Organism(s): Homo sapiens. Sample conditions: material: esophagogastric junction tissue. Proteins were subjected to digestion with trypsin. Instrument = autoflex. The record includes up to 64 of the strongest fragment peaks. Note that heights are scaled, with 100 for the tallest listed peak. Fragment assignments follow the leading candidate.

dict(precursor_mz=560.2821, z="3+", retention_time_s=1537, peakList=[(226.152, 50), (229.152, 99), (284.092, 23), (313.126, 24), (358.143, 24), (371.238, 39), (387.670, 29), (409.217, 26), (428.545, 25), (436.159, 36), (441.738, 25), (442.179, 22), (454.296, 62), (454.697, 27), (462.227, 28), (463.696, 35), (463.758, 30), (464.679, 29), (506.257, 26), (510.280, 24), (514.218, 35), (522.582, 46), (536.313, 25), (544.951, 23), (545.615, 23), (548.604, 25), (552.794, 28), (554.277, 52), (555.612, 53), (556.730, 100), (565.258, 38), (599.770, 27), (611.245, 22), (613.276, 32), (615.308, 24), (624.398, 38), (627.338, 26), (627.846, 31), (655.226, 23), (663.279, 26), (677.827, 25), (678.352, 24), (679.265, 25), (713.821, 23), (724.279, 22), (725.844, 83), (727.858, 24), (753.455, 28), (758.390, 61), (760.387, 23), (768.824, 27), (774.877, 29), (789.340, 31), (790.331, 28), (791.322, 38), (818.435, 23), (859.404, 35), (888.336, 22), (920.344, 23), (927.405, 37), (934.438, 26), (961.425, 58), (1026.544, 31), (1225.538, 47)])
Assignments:
229.15 y2
454.30 y4
454.70 b7-H2O^2+
463.70 b7^2+
554.28 p-H2O^3+
556.73 b9^2+
613.28 b10^2+
624.40 y6
627.85 y11^2+
725.84 b12^2+
753.46 y7
758.39 y13^2+
789.34 b6
1225.54 b10
Candidates:
  YTC(+57.02)HVQHEGLPKPL (prob. 0.99)
Mods: carbamidomethylation on C3
Molecular formula: C75H115N21O21S
Mass error: -3.1 ppm
Intensity explained: 33%
Bond coverage: 8 of 13
Peptide ends: one end was not made by the enzyme